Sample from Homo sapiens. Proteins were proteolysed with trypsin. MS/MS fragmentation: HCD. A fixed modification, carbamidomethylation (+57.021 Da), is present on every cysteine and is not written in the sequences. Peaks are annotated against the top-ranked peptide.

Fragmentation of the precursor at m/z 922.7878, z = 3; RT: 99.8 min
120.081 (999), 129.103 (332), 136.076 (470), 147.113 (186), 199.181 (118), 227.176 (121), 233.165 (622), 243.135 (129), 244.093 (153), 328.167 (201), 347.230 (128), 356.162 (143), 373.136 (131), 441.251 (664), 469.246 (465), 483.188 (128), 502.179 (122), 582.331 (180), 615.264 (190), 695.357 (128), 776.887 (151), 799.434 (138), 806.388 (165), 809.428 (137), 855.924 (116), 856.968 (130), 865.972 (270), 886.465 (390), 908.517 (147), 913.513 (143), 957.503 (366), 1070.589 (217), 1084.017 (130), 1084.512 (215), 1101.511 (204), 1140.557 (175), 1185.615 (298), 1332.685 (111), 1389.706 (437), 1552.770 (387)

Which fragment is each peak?
147.11 y1 | 347.23 y3 | 799.43 y7 | 886.47 y8 | 957.50 y9 | 1070.59 y10 | 1185.62 y11 | 1332.69 y12 | 1389.71 y13 | 695.36 y13 2+ | 1552.77 y14 | 776.89 y14 2+ | 1084.02 y19 2+ | 1140.56 y20 2+ | 1101.51 b9 | 129.10 y1-H2O | 356.16 b3-H2O | 469.25 b4-H2O | 582.33 b5-H2O | 199.18 internal IL-CO | 227.18 internal IL | 243.14 internal LE | 244.09 internal EN | 373.14 internal EEN | 483.19 internal YGFD | 502.18 internal EENE | 120.08 Imm-F | 136.08 Imm-Y | 1084.51 y19 2+ 13C

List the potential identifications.
* EPFILEENEIYGFDLASSHLDTVK [0.99]

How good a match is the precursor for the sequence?
The computed m/z is 922.7885; the error is therefore -0.7 ppm.

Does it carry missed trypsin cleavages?
Missed sites: 0.